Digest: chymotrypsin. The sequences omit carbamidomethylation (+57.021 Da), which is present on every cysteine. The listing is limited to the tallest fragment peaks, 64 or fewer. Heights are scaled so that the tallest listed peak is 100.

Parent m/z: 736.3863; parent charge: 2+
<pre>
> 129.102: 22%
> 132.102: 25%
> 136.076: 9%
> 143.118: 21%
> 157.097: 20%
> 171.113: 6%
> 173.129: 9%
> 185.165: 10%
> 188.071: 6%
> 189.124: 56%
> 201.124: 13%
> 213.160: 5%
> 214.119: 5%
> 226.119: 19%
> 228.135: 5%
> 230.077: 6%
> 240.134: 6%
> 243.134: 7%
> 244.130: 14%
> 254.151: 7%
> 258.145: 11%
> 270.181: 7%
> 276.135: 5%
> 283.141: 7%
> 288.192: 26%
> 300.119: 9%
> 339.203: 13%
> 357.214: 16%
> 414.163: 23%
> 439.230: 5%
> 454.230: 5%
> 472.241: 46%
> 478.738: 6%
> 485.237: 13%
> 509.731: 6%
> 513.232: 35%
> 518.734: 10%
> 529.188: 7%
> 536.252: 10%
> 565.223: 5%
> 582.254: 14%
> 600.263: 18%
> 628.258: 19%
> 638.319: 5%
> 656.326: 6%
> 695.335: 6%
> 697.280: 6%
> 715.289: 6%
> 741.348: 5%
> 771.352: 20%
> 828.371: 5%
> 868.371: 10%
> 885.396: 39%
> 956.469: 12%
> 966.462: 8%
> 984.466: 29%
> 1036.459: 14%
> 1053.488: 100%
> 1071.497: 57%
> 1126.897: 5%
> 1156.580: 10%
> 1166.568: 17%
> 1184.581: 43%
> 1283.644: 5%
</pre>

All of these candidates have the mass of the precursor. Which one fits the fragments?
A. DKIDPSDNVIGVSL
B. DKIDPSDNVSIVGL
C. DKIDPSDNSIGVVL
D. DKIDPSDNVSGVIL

Selected: B, DKIDPSDNVSIVGL. Matched b and y ions stand at 8 for A, 14 for B, 7 for C and 10 for D.

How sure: firm, 99%
Matched peaks: 129.102 -> int(VG-CO), 132.102 -> y(1), 157.097 -> int(VG), 171.113 -> y(2)-H2O, 173.129 -> int(SI-CO), 185.165 -> int(IV-CO), 189.124 -> y(2), 201.124 -> int(SI), 213.160 -> int(IV), 214.119 -> int(NV), 226.119 -> b(2)-H2O, 230.077 -> int(DN), 244.130 -> b(2), 270.181 -> y(3)-H2O, 288.192 -> y(3), 300.119 -> int(DPS), 339.203 -> b(3)-H2O, 357.214 -> b(3), 414.163 -> int(PSDN), 454.230 -> b(4)-H2O, 472.241 -> b(4), 513.232 -> int(PSDNV), 536.252 -> b(10)^2+, 600.263 -> int(PSDNVS), 638.319 -> b(6)-H2O, 656.326 -> b(6), 771.352 -> b(7), 868.371 -> b(8)-NH3, 885.396 -> b(8), 956.469 -> a(9), 966.462 -> b(9)-H2O, 984.466 -> b(9), 1053.488 -> b(10)-H2O, 1071.497 -> b(10), 1156.580 -> a(11), 1166.568 -> b(11)-H2O, 1184.581 -> b(11), 1283.644 -> b(12)